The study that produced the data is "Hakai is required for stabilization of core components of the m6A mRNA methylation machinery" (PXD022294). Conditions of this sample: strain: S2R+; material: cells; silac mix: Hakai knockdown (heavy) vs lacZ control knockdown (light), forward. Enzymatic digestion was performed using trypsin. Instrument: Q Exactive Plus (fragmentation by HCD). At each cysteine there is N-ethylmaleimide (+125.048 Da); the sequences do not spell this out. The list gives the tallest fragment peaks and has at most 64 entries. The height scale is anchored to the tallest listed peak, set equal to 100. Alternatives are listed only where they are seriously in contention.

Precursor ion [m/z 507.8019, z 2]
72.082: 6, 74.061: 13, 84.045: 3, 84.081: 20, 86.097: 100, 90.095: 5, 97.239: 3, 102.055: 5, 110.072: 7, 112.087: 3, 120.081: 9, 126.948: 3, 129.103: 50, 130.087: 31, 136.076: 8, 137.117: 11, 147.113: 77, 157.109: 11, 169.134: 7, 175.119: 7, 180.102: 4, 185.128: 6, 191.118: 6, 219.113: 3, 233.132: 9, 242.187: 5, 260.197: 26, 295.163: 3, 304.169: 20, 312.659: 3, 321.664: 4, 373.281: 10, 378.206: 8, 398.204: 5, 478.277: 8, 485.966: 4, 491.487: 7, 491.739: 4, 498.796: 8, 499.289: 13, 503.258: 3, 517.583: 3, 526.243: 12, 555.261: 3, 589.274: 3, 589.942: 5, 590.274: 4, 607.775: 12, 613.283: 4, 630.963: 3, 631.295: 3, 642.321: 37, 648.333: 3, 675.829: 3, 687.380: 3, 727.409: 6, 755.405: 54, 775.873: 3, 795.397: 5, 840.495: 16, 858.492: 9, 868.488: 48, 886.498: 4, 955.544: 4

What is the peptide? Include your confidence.
RPTASELLK
Confidence in the match: 0.95

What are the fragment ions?
147.113 y1; 260.197 y2; 373.281 y3; 858.492 y8; 642.321 b6; 321.664 b6(2+); 755.405 b7; 378.206 b7(2+); 868.488 b8; 129.103 y1-H2O; 130.087 y1-NH3; 242.187 y2-H2O; 312.659 b6-H2O(2+); 727.409 a7; 840.495 a8; 498.796 precursor-H2O(2+); 499.289 precursor-NH3(2+); 74.061 immonium T; 84.045 immonium E-H2O; 84.081 immonium K-NH3; 86.097 immonium L/I; 102.055 immonium E; 112.087 immonium R-NH3

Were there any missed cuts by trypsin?
No.

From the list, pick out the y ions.
y1, y2, y3 and y8.

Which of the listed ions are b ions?
b6, b7 and b8.

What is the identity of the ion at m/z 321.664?
What appears at m/z 321.664 is b6(2+), namely the first 6 residues (RPTASE), charge 2+.